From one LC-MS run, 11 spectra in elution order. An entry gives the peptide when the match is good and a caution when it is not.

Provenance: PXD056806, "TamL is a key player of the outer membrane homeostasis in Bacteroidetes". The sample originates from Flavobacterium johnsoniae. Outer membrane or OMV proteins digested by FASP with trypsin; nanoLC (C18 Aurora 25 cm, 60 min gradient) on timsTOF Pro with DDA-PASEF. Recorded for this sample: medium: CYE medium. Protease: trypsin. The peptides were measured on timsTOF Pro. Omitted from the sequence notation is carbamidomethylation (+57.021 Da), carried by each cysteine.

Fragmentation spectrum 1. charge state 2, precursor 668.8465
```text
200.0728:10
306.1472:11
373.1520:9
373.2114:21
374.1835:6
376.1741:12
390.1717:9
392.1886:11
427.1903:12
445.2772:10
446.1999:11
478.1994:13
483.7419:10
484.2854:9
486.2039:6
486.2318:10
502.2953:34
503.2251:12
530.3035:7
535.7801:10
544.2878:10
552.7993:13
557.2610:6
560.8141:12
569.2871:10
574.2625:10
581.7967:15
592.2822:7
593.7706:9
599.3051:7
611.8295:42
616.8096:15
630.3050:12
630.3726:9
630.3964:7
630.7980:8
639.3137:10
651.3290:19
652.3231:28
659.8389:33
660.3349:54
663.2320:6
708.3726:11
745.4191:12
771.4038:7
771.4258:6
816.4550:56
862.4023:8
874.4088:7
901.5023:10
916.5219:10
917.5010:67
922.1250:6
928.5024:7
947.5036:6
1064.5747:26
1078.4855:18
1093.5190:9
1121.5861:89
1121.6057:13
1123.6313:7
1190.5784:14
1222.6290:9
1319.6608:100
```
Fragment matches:
mz,ion
1121.5861,y_11
917.5010,y_9
816.4550,y_8
660.3349,parent-NH3++
611.8295,y_12++
502.2953,y_5
659.8389,parent-H2O++
1064.5747,y_10
373.2114,y_7++
1190.5784,b_12
503.2251,b_5-H2O
745.4191,y_7
574.2625,b_6-H2O
445.2772,y_4
1222.6290,y_12
630.3964,y_6
874.4088,b_9-H2O
592.2822,b_6
Top hit: NTGFTAN(+0.98)KGGQIK - 99%
Mods: deamidation on N7 | Residues whose order the peaks leave open: G10-I12

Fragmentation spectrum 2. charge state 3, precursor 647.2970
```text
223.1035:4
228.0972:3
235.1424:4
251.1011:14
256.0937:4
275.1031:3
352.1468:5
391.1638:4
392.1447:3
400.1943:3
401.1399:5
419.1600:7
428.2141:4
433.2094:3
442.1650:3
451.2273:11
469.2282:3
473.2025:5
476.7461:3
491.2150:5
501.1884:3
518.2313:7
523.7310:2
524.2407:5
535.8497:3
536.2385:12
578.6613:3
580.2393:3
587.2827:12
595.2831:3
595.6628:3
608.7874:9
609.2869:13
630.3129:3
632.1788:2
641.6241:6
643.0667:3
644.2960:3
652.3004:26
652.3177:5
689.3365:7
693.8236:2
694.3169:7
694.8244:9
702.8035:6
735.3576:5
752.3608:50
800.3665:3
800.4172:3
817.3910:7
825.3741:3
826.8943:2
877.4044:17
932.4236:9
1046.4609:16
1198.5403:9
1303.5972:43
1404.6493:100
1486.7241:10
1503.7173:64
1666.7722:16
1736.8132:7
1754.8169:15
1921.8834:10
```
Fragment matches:
mz,ion
1404.6493,y_12
1503.7173,y_13
752.3608,y_13++
1303.5972,y_11
652.3004,y_11++
877.4044,y_15++
1046.4609,y_8
1666.7722,y_14
251.1011,internal-SY
609.2869,y_10++ isotope
536.2385,b_5
451.2273,y_3
1198.5403,y_10-H2O
608.7874,y_10++
694.8244,y_12-NH3++ isotope
932.4236,y_7
419.1600,b_4-H2O
694.3169,y_12-NH3++
689.3365,y_5
518.2313,b_5-H2O
817.3910,y_6
641.6241,parent-NH3+++
256.0937,b_3-H2O
825.3741,y_14-NH3++
800.3665,y_6-NH3
400.1943,y_6-H2O++
693.8236,y_12-H2O++
523.7310,y_8++
Top hit: GESYVTSGINDQTHFER - 99%
Mods: none | Protein match: Putative porin (SAMN05444388_11364, A0A1M5UA42) | Residues: 309-325 | Residues whose order the peaks leave open: G1-E2, G8-I9, T13-H14, F15-R17

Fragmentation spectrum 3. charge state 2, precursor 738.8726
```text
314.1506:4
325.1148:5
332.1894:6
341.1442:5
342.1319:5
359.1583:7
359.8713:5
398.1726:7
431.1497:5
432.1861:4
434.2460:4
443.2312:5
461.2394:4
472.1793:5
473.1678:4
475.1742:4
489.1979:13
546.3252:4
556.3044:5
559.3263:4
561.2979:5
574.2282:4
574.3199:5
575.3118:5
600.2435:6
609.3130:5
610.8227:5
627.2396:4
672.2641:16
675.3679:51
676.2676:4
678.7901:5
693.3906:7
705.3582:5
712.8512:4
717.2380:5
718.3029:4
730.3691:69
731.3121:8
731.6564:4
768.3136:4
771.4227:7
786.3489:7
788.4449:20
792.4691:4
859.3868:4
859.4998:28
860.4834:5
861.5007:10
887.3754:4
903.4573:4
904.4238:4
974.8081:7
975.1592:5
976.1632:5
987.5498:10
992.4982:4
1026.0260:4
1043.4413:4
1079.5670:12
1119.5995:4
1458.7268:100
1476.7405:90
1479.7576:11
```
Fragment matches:
mz,ion
1476.7405,parent
730.3691,parent-NH3++
675.3679,y_6
859.4998,y_8
788.4449,y_7
672.2641,b_6-NH3
987.5498,y_9
771.4227,y_7-NH3
359.1583,b_3
332.1894,y_3
600.2435,b_5-H2O
574.3199,y_5
341.1442,b_3-H2O
342.1319,b_3-NH3
443.2312,y_4-H2O
556.3044,y_5-H2O
472.1793,b_4-H2O
473.1678,b_4-NH3
461.2394,y_4
Top hit: QETMQAITIEANK - 99%
Mods: none | Protein match: beta-glucosidase (Fjoh_1564, A5FJM2) | Residues: 98-110 | Residues whose order the peaks leave open: Q1-T3, A11-K13

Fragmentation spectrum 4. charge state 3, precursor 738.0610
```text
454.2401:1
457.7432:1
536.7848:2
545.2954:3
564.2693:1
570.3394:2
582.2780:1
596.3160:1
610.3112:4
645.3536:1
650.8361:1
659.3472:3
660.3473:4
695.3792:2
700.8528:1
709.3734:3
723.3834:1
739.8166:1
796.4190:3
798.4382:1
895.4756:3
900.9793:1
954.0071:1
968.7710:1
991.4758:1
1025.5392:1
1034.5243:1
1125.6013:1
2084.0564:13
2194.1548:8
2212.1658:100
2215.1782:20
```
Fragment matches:
mz,ion
2212.1658,parent
2084.0564,y_19
796.4190,y_7
545.2954,b_10++
895.4756,y_8
659.3472,b_12++
570.3394,b_5
695.3792,y_6
536.7848,b_10-NH3++
457.7432,b_8-NH3++
582.2780,y_5
564.2693,y_5-H2O
650.8361,b_12-NH3++
Top hit: KGVERPYTASEVVTLQGSYK - 90%
Mods: none | Protein match: Isocitrate lyase (Fjoh_1739, A5FJ46) | Residues: 22-41 | Residues whose order the peaks leave open: G2-R5, P6-S10, E11-V12, Q16-K20

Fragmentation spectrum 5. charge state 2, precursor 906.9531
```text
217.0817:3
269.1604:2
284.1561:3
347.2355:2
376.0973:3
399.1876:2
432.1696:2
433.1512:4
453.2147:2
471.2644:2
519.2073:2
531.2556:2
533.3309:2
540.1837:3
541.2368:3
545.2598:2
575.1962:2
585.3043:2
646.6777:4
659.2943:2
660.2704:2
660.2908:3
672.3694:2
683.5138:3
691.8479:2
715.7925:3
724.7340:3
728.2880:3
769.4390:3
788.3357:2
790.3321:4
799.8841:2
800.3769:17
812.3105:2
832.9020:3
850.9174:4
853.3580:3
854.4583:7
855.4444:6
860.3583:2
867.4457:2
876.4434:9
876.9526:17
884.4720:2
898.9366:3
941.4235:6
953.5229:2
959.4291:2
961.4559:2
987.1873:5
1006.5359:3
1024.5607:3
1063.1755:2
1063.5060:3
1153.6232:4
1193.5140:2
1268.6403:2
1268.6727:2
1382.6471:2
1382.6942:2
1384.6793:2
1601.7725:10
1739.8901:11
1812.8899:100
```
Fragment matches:
mz,ion
1812.8899,parent
854.4583,y_8
941.4235,b_9-H2O
1153.6232,y_11
660.2908,b_6
1024.5607,y_10
284.1561,b_3-H2O
545.2598,b_5
799.8841,y_15++
691.8479,y_13++
533.3309,y_5
860.3583,b_8
959.4291,b_9
1382.6942,y_13
1268.6403,y_12
347.2355,y_3
953.5229,y_9
Top hit: ITSENN(+0.98)EAVSYASVSIK - 90%
Mods: deamidation on N6 | Protein match: Iron complex outermembrane recepter protein (SAMN05444388_11214, A0A1M5TRN1) | Residues: 27-43 | Residues whose order the peaks leave open: I1-T2, S3-E4, S10-A12, S13-V14, S15-K17

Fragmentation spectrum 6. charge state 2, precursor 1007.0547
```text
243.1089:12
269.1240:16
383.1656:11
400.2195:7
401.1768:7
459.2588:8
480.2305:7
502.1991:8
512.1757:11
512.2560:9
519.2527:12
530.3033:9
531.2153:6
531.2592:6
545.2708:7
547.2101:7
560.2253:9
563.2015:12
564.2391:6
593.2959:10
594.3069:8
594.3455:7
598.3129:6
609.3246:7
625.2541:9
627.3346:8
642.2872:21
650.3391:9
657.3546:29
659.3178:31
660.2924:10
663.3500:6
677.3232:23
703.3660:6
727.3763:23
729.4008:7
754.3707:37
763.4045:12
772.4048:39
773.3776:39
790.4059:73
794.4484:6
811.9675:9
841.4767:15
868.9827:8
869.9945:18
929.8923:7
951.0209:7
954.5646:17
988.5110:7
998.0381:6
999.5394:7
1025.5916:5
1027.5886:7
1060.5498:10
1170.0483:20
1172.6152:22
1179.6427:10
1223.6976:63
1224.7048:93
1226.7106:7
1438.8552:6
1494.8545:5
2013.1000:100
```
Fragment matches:
mz,ion
2013.1000,parent
1224.7048,y_12 isotope
790.4059,b_7
1223.6976,y_12
772.4048,b_7-H2O
773.3776,b_7-NH3
659.3178,b_6-H2O
657.3546,y_6
677.3232,b_6
1172.6152,b_11
954.5646,y_9
841.4767,y_8
519.2527,b_4
660.2924,b_6-NH3
811.9675,y_16++
868.9827,y_17++
401.1768,internal-NQGT
400.2195,internal-QGTI
988.5110,b_9
998.0381,parent-H2O++
1025.5916,y_10
1494.8545,y_15
Top hit: IYNQGTIPTAIAIN(+0.98)AVQPK - 35%; else IYNQGTIPTAIAINAVQ(+0.98)PK - 35%; else none of these - 30%
Localization is not certain.

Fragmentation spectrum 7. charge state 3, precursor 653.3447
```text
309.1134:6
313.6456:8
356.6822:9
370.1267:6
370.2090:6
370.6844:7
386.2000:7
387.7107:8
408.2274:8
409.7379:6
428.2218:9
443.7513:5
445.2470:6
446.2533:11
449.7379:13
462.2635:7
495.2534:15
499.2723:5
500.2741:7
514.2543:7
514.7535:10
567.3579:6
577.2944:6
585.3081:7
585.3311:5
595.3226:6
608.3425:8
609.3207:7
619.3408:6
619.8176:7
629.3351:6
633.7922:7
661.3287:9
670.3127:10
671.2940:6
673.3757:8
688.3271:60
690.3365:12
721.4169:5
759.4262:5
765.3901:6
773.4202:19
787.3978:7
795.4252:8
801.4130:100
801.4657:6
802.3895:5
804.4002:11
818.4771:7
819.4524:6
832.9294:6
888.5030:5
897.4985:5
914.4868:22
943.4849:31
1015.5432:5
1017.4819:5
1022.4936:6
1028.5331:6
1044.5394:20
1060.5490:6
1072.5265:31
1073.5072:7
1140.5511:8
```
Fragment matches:
mz,ion
801.4130,b_9
688.3271,b_8
914.4868,b_10
1044.5394,y_9
773.4202,a_9
495.2534,y_4
449.7379,y_8-NH3++
670.3127,b_8-H2O
428.2218,b_5-NH3
608.3425,y_5
408.2274,y_3
1140.5511,b_12
514.2543,y_9-NH3++
818.4771,y_7
409.7379,y_7++
445.2470,b_5
801.4657,y_7-NH3
671.2940,b_8-NH3
370.2090,b_4-H2O
832.9294,b_17++
721.4169,y_6
897.4985,y_8-H2O
Top hit: KSTAGGGEIIEN(-17.03)PILSNFK - 75%; else none of these - 25%

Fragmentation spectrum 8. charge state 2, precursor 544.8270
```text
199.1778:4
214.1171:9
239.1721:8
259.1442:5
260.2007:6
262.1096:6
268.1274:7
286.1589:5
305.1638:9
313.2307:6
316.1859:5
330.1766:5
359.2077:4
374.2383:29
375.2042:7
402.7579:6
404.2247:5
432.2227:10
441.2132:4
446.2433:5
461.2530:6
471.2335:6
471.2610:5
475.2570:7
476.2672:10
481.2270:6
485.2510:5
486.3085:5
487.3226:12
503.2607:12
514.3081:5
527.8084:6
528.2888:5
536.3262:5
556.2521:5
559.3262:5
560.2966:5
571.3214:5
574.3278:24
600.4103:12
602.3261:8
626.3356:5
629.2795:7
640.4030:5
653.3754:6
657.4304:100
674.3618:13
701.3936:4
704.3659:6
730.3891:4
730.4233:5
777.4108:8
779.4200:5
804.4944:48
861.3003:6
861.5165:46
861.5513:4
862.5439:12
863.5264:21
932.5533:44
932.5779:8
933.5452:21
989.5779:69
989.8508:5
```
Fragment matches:
mz,ion
657.4304,y_6
989.5779,y_10
804.4944,y_7
861.5165,y_8
932.5533,y_9
374.2383,y_3
487.3226,y_4
600.4103,y_5
432.2227,b_5
602.3261,b_7
375.2042,internal-GFGL
260.2007,y_2
402.7579,y_7++
471.2335,b_6-H2O
640.4030,y_6-NH3
404.2247,a_5
Top hit: VGAGFGLINIK - 99%
Mods: none | Protein match: Outer membrane protein beta-barrel domain-containing protein (SAMN05444388_104137, A0A1M5MDL2) | Residues: 67-77 | Residues whose order the peaks leave open: I10-K11

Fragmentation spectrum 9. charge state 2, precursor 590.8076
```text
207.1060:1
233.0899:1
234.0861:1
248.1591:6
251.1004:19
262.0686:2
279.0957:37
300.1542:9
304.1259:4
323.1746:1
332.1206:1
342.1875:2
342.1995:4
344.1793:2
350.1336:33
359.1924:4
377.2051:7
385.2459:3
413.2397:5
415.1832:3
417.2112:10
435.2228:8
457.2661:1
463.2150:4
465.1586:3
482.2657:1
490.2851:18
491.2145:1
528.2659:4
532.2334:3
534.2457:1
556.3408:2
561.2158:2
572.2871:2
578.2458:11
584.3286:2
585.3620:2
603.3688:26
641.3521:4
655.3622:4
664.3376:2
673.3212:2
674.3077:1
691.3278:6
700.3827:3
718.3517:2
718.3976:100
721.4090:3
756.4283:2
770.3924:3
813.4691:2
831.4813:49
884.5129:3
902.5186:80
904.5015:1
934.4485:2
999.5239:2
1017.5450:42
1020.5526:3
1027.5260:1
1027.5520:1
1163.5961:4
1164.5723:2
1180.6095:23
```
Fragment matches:
mz,ion
718.3976,y_6
902.5186,y_8
831.4813,y_7
1017.5450,y_9
279.0957,b_2
350.1336,b_3
603.3688,y_5
1180.6095,parent
251.1004,a_2
490.2851,y_4
578.2458,b_5
300.1542,internal-DAI
435.2228,a_4
377.2051,y_3
691.3278,b_6
248.1591,y_2
413.2397,internal-AIDI
359.1924,y_3-H2O
463.2150,b_4
342.1995,internal-IDI
700.3827,y_6-H2O
415.1832,internal-DAID
884.5129,y_8-H2O
344.1793,internal-IET
585.3620,y_5-H2O
813.4691,y_7-H2O
673.3212,b_6-H2O
999.5239,y_9-H2O
457.2661,internal-IIET
332.1206,b_3-H2O
Top hit: YDAIDIIETK - 99%
Mods: none | Protein match: Small ribosomal subunit protein uS7 (rpsG, A5FMY4) | Residues: 43-52 | Residues whose order the peaks leave open: T9-K10

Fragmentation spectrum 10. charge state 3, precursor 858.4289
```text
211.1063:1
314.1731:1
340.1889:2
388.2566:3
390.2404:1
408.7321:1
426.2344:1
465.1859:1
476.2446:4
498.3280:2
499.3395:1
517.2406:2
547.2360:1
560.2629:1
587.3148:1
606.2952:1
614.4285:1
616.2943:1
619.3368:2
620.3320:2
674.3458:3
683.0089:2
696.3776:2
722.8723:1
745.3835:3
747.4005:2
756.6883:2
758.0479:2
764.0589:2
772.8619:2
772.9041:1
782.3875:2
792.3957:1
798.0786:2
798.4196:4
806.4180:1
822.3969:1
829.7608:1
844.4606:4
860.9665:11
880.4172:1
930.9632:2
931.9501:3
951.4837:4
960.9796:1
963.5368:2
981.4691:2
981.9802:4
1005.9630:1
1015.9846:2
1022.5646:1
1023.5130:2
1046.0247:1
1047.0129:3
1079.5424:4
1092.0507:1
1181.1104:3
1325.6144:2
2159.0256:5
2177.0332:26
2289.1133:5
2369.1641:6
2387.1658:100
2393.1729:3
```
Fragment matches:
mz,ion
2387.1658,y_22
2177.0332,y_20
2369.1641,y_22-H2O
2159.0256,y_20-H2O
476.2446,y_8++
1079.5424,y_10
951.4837,y_8
674.3458,internal-PLSQTF
619.3368,y_5
747.4005,y_6
1325.6144,y_12
930.9632,y_17++
981.4691,y_18++
426.2344,internal-PLSQ
390.2404,y_3
Top hit: SVPLSQTFAVFADMGAGFQTQKDK - 90%
Mods: none | Protein match: Outer membrane protein beta-barrel domain-containing protein (SAMN05444388_101417, O30488) | Residues: 97-120 | Residues whose order the peaks leave open: S1-V2, P3-L4, S5-Q6, F8-A12, D13-M14, G15-A16, G17-F18, T20-Q21, K22-K24

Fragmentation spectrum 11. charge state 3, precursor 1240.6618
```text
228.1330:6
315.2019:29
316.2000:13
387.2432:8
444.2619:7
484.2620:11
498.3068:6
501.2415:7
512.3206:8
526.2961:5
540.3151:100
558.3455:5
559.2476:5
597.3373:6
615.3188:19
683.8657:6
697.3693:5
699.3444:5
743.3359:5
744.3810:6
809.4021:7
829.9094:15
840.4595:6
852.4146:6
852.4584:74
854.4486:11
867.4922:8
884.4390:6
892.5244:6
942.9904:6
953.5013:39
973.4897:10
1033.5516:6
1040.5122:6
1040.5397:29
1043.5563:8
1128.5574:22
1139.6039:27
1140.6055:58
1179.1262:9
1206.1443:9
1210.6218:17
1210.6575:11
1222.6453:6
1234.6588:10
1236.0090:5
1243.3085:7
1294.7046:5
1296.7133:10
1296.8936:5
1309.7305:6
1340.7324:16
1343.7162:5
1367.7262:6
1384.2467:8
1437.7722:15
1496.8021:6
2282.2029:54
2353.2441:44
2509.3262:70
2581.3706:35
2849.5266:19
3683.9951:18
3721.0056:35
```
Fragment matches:
mz,ion
540.3151,y_6
852.4584,y_10
2509.3262,b_25
1140.6055,y_13 isotope
2282.2029,b_22
2353.2441,b_23
953.5013,y_11
1040.5397,y_12
315.2019,y_3
1139.6039,y_13
1128.5574,b_11
2849.5266,b_29-H2O
615.3188,b_6
1437.7722,y_17
1210.6575,y_14
1234.6588,parent-NH3+++
1309.7305,y_15
683.8657,y_16++
228.1330,internal-AGV
Top hit: IDMAAIQQTGVSSIDQLLVGQIAGVAVSTPSGAPGAPAK via the M+1 peak - 70%; else IDMAAIQQTGVSSIDQLLVGQ(+0.98)IAGVAVSTPSGAPGAPAK - 20%
A deamidated peptide is hard to tell from a heavier isotope of the unmodified one.